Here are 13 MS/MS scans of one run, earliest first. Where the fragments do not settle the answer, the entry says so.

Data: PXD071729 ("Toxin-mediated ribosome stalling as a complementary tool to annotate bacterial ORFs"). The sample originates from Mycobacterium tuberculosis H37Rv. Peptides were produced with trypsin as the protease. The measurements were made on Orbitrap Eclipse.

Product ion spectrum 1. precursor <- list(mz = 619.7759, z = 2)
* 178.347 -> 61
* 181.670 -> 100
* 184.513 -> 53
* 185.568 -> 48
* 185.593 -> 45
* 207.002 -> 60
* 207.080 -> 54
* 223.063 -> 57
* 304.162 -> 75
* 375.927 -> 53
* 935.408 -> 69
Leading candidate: MGTGTSERDER - 55%; alternatively other - 45%
Neutral mass: 1237.537 Da
Fragment ions:
* 178.347 -> 61 [?]
* 181.670 -> 100 [?]
* 184.513 -> 53 [?]
* 185.568 -> 48 [?]
* 185.593 -> 45 [?]
* 207.002 -> 60 [?]
* 207.080 -> 54 [?]
* 223.063 -> 57 [?]
* 304.162 -> 75 [y2]
* 375.927 -> 53 [?]
* 935.408 -> 69 [?]

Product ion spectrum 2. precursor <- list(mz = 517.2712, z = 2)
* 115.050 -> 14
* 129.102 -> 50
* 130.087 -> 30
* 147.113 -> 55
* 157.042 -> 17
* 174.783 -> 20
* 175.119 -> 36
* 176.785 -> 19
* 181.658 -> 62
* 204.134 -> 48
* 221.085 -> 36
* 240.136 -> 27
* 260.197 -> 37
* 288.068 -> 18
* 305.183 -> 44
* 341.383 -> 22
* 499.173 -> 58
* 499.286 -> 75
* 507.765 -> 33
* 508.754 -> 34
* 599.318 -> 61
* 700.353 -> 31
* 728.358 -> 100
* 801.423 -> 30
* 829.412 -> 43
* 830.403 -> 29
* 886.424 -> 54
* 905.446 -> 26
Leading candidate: no peptide assigned
Neutral mass: 1032.528 Da

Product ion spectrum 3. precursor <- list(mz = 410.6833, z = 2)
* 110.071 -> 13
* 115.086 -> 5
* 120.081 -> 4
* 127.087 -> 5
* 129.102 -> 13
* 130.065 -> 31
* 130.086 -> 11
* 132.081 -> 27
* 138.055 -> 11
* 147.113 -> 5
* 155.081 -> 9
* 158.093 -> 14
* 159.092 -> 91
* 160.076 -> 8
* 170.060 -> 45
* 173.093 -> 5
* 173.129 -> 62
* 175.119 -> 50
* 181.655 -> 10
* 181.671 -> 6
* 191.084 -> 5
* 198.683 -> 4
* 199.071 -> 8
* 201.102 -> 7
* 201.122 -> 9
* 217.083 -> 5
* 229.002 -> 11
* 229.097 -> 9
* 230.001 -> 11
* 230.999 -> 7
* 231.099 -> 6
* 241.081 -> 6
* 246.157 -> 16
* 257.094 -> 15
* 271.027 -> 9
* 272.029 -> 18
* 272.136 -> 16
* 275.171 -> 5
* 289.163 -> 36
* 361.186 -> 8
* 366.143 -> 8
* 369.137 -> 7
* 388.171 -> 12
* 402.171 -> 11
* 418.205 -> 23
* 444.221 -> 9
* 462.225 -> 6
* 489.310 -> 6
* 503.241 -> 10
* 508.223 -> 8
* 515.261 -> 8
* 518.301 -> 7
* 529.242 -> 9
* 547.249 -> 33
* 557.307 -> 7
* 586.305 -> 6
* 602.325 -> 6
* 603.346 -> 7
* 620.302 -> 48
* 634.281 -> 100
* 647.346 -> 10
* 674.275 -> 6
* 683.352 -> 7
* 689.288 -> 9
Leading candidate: unidentified
Neutral mass: 819.352 Da

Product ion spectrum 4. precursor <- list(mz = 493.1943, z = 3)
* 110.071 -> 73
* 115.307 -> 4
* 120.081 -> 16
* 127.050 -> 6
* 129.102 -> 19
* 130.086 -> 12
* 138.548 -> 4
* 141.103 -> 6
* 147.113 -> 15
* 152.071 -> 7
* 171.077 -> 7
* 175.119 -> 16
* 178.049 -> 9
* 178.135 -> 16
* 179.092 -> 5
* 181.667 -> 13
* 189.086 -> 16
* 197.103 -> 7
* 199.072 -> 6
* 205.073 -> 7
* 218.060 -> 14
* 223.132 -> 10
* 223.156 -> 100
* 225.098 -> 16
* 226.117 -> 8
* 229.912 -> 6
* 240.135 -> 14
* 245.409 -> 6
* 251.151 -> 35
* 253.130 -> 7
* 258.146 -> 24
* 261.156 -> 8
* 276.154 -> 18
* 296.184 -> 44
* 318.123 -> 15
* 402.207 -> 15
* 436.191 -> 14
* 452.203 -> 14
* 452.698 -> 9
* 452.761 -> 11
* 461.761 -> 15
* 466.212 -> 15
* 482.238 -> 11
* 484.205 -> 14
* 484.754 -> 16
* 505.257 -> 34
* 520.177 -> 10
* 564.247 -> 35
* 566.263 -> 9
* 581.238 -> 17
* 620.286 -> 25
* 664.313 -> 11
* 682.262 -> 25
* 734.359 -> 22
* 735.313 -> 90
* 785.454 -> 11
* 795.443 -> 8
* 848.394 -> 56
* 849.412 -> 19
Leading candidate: none found
Neutral mass: 1476.561 Da

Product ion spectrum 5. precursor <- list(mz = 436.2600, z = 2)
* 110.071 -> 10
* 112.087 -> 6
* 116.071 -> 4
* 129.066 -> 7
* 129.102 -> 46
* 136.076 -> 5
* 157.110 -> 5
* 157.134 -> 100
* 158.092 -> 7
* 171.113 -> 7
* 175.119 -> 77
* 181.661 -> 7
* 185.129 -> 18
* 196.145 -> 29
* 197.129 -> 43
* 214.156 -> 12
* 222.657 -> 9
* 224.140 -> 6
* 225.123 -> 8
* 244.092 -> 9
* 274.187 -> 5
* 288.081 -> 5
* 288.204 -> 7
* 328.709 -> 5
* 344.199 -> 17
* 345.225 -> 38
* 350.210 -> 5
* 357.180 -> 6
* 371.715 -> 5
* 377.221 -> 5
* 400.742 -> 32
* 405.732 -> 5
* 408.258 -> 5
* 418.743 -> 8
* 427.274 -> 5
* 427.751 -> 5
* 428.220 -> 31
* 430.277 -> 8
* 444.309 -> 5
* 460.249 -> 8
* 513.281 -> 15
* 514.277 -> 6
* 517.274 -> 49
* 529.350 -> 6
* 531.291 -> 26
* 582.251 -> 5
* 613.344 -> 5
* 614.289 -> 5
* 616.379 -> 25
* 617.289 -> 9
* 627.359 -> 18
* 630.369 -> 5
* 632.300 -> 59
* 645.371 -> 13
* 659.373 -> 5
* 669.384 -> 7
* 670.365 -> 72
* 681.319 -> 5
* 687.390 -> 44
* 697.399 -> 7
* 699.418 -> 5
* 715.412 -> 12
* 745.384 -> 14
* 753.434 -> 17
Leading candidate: no peptide assigned
Neutral mass: 870.505 Da
Seems to contain ions of: QLDGDAVR/2 at m/z 437.23, with y1 175.119, y2 274.187, y3 345.225, b3 357.180, y4 460.249, y5 517.274, y6 632.300, y7 745.384

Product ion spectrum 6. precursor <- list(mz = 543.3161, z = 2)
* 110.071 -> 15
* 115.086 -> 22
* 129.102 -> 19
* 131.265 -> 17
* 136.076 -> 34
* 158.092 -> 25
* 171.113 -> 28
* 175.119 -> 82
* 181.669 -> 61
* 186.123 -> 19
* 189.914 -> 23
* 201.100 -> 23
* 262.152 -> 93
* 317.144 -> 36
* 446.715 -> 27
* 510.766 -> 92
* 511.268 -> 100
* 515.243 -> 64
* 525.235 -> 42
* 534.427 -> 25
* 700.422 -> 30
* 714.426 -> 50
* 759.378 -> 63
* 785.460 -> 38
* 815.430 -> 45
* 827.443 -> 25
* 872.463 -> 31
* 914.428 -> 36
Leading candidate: none found
Neutral mass: 1084.618 Da

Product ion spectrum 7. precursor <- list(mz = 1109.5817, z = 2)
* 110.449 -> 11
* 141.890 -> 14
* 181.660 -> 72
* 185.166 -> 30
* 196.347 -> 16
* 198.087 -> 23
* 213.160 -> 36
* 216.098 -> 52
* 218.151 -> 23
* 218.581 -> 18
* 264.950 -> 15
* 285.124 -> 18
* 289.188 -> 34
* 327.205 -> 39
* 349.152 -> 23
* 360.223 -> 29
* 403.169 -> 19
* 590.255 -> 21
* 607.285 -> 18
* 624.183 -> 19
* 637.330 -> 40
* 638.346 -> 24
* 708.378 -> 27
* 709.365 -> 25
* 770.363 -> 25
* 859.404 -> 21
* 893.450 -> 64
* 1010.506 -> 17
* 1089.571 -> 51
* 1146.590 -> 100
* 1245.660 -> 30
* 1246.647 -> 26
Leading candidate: unidentified
Neutral mass: 2217.149 Da
Seems to contain ions of: LVNTSSEAGLVGPVGQANYAAAK/2 at m/z 1109.08, with b2 213.160, y2 218.151, y3 289.188, b3 327.205, y4 360.223, y6 637.330, y9 893.450, y11 1089.571, y12 1146.590, y13 1245.660

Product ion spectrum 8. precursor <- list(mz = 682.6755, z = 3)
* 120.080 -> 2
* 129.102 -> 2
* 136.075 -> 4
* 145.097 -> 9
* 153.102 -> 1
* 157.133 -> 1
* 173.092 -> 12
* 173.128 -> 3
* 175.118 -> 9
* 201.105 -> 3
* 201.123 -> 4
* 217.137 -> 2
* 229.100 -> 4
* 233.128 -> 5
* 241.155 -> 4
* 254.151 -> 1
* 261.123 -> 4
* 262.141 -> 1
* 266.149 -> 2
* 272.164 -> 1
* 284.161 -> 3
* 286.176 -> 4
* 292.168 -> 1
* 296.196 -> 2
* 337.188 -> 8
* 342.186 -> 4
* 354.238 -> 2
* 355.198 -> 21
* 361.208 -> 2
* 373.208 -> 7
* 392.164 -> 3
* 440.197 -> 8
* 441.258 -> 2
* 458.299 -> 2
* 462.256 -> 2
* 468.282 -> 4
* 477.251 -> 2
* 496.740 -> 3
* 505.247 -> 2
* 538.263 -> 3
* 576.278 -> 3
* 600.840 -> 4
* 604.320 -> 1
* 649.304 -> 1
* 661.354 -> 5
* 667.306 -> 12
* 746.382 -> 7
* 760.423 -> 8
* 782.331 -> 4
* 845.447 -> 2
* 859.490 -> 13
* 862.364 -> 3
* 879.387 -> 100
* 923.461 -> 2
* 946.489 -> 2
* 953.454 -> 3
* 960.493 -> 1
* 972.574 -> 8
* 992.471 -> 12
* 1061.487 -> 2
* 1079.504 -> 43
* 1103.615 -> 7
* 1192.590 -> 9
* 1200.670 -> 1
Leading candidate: HLLQGM[+15.9949]EGAFTVGLGDGTAR - 65%; alternatively other - 35%
Neutral mass: 2045.005 Da
Fragment ions:
* 120.080 -> 2 [immonium F]
* 129.102 -> 2 [?]
* 136.075 -> 4 [?]
* 145.097 -> 9 [?]
* 153.102 -> 1 [?]
* 157.133 -> 1 [?]
* 173.092 -> 12 [?]
* 173.128 -> 3 [?]
* 175.118 -> 9 [y1]
* 201.105 -> 3 [?]
* 201.123 -> 4 [?]
* 217.137 -> 2 [?]
* 229.100 -> 4 [?]
* 233.128 -> 5 [?]
* 241.155 -> 4 [?]
* 254.151 -> 1 [?]
* 261.123 -> 4 [?]
* 262.141 -> 1 [?]
* 266.149 -> 2 [?]
* 272.164 -> 1 [?]
* 284.161 -> 3 [?]
* 286.176 -> 4 [?]
* 292.168 -> 1 [?]
* 296.196 -> 2 [?]
* 337.188 -> 8 [?]
* 342.186 -> 4 [?]
* 354.238 -> 2 [?]
* 355.198 -> 21 [?]
* 361.208 -> 2 [?]
* 373.208 -> 7 [?]
* 392.164 -> 3 [?]
* 440.197 -> 8 [?]
* 441.258 -> 2 [?]
* 458.299 -> 2 [?]
* 462.256 -> 2 [?]
* 468.282 -> 4 [?]
* 477.251 -> 2 [?]
* 496.740 -> 3 [?]
* 505.247 -> 2 [?]
* 538.263 -> 3 [?]
* 576.278 -> 3 [y6]
* 600.840 -> 4 [?]
* 604.320 -> 1 [?]
* 649.304 -> 1 [?]
* 661.354 -> 5 [?]
* 667.306 -> 12 [?]
* 746.382 -> 7 [y8]
* 760.423 -> 8 [?]
* 782.331 -> 4 [?]
* 845.447 -> 2 [y9]
* 859.490 -> 13 [?]
* 862.364 -> 3 [?]
* 879.387 -> 100 [?]
* 923.461 -> 2 [?]
* 946.489 -> 2 [y10]
* 953.454 -> 3 [b9]
* 960.493 -> 1 [?]
* 972.574 -> 8 [?]
* 992.471 -> 12 [?]
* 1061.487 -> 2 [?]
* 1079.504 -> 43 [?]
* 1103.615 -> 7 [?]
* 1192.590 -> 9 [?]
* 1200.670 -> 1 [?]
Probable second peptide in the scan: YPMIVVAQTVDK/2 at m/z 682.37, with b2 261.123, y2 262.141, y3 361.208, b3 392.164, y4 462.256, b4 505.247, b5 604.320, y6 661.354, y7 760.423, y8 859.490, y9 972.574, y10 1103.615, y11 1200.670

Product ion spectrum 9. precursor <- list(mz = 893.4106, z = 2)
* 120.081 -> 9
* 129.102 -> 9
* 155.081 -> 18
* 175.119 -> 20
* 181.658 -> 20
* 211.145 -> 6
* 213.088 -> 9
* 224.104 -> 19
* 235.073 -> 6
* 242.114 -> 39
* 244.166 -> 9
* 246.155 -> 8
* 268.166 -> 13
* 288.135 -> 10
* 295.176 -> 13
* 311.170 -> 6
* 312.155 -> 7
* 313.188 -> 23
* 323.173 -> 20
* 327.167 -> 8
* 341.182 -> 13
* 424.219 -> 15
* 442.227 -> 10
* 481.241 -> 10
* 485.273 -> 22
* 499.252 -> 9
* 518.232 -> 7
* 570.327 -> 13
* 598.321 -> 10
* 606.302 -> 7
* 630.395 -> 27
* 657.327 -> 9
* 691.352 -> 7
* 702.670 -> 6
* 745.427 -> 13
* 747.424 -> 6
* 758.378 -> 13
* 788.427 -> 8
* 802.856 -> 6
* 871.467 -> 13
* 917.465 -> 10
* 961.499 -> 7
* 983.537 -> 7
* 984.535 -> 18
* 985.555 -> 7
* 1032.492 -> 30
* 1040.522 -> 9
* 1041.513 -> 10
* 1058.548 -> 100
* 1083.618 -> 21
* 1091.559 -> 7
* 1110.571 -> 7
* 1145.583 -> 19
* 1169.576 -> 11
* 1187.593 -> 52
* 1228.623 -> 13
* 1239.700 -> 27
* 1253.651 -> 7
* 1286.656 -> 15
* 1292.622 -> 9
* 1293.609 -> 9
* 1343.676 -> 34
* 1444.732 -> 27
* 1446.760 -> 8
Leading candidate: no reliable match
Neutral mass: 1784.807 Da

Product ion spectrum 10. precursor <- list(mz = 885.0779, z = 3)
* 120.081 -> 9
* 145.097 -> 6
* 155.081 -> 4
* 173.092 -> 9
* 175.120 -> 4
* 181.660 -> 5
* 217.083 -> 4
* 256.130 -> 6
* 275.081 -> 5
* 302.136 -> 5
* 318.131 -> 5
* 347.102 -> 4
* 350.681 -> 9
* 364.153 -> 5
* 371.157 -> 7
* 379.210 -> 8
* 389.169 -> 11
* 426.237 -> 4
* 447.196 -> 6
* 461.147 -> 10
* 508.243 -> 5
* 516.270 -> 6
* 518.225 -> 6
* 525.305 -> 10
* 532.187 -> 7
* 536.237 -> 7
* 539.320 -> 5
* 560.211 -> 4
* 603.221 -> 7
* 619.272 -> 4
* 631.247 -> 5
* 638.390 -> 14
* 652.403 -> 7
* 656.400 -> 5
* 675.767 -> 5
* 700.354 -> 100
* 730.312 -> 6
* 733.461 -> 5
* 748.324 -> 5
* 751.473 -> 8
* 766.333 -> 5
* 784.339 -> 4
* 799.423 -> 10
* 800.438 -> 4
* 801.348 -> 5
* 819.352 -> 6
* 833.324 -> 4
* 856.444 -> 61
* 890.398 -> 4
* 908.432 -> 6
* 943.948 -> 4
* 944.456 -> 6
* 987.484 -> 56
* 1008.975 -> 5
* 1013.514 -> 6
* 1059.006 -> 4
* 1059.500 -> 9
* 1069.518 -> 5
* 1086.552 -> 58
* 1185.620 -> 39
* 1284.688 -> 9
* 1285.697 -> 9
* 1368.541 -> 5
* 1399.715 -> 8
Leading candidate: unidentified
Neutral mass: 2652.212 Da

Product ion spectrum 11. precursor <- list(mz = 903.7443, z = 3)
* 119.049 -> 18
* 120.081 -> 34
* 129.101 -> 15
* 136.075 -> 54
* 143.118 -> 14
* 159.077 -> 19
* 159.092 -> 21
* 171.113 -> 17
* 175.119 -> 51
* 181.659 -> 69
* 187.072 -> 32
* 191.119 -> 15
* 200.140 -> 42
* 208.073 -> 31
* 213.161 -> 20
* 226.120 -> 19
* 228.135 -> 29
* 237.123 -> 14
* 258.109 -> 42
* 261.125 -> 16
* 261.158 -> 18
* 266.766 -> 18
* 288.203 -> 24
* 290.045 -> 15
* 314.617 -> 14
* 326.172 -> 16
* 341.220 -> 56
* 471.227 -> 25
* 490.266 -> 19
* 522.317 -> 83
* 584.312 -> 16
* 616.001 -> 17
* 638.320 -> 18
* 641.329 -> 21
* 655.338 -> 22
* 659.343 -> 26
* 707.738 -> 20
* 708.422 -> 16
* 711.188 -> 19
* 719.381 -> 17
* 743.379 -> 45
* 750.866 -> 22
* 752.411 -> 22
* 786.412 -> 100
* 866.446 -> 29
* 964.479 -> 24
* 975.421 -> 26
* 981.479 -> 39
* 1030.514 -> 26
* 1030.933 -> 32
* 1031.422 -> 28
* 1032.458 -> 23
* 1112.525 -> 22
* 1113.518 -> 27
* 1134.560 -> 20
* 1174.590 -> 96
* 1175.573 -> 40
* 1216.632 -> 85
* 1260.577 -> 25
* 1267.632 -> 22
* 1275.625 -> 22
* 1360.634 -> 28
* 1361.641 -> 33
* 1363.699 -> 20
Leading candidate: unknown
Neutral mass: 2708.211 Da
Seems to contain ions of: GEAFLLQGGDC[+57.0215]AETFMDNTEPHIR/3 at m/z 903.41, with y1 175.119, b2 187.072, b3 258.109, y2 288.203, y4 522.317, y7 866.446, y8 981.479, y11 1360.634

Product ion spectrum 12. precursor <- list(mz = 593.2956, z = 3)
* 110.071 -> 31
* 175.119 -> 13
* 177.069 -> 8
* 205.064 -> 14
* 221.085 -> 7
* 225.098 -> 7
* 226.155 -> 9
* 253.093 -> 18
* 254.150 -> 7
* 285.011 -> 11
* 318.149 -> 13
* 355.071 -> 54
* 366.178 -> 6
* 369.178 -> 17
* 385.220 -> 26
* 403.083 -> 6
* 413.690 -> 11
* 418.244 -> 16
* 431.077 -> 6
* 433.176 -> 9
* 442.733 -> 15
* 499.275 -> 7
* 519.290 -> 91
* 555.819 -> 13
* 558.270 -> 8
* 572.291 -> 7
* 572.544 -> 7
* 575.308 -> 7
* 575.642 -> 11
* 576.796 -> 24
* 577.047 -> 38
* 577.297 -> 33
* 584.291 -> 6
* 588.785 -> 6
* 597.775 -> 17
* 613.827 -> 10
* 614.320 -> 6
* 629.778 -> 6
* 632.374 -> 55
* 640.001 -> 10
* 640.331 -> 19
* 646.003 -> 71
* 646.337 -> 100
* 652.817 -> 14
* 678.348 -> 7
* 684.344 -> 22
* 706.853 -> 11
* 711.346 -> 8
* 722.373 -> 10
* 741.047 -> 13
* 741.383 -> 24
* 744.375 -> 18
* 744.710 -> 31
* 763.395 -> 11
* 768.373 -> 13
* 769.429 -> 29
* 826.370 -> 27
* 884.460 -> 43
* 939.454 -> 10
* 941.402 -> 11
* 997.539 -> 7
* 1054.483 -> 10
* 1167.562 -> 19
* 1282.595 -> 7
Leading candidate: DHLADFEDFFRPIR - 60%; alternatively other - 40%
Neutral mass: 1776.865 Da
Fragment ions:
* 110.071 -> 31 [immonium H]
* 175.119 -> 13 [y1]
* 177.069 -> 8 [?]
* 205.064 -> 14 [?]
* 221.085 -> 7 [?]
* 225.098 -> 7 [a2]
* 226.155 -> 9 [?]
* 253.093 -> 18 [b2]
* 254.150 -> 7 [?]
* 285.011 -> 11 [?]
* 318.149 -> 13 [?]
* 355.071 -> 54 [?]
* 366.178 -> 6 [b3]
* 369.178 -> 17 [?]
* 385.220 -> 26 [?]
* 403.083 -> 6 [?]
* 413.690 -> 11 [?]
* 418.244 -> 16 [?]
* 431.077 -> 6 [?]
* 433.176 -> 9 [?]
* 442.733 -> 15 [?]
* 499.275 -> 7 [?]
* 519.290 -> 91 [?]
* 555.819 -> 13 [?]
* 558.270 -> 8 [?]
* 572.291 -> 7 [?]
* 572.544 -> 7 [?]
* 575.308 -> 7 [?]
* 575.642 -> 11 [?]
* 576.796 -> 24 [?]
* 577.047 -> 38 [?]
* 577.297 -> 33 [?]
* 584.291 -> 6 [?]
* 588.785 -> 6 [?]
* 597.775 -> 17 [?]
* 613.827 -> 10 [y9^2]
* 614.320 -> 6 [?]
* 629.778 -> 6 [?]
* 632.374 -> 55 [?]
* 640.001 -> 10 [?]
* 640.331 -> 19 [?]
* 646.003 -> 71 [?]
* 646.337 -> 100 [?]
* 652.817 -> 14 [?]
* 678.348 -> 7 [?]
* 684.344 -> 22 [?]
* 706.853 -> 11 [y11^2]
* 711.346 -> 8 [?]
* 722.373 -> 10 [?]
* 741.047 -> 13 [?]
* 741.383 -> 24 [?]
* 744.375 -> 18 [?]
* 744.710 -> 31 [?]
* 763.395 -> 11 [y12^2]
* 768.373 -> 13 [?]
* 769.429 -> 29 [?]
* 826.370 -> 27 [?]
* 884.460 -> 43 [?]
* 939.454 -> 10 [?]
* 941.402 -> 11 [?]
* 997.539 -> 7 [?]
* 1054.483 -> 10 [?]
* 1167.562 -> 19 [?]
* 1282.595 -> 7 [?]
Probable second peptide in the scan: M[+15.9949]GLDPDRGGVEDLIDHITSGVR/4 at m/z 592.80, with b2 205.064, b3 318.149, y4 418.244, b4 433.176, y5 519.290, y6 632.374, y7 769.429, y8 884.460, y9 997.539

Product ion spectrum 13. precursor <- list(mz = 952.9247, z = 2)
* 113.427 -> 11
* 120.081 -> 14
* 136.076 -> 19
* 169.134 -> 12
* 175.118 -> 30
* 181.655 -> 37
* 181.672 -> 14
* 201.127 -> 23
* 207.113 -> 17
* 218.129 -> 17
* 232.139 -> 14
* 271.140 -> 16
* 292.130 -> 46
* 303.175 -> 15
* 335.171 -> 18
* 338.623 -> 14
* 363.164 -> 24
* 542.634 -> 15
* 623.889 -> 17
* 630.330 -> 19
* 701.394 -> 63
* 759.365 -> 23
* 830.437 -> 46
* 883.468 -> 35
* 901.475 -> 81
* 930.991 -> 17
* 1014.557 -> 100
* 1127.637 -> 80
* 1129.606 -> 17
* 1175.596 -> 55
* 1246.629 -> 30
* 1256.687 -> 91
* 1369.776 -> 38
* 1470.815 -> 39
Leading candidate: not identified
Neutral mass: 1903.835 Da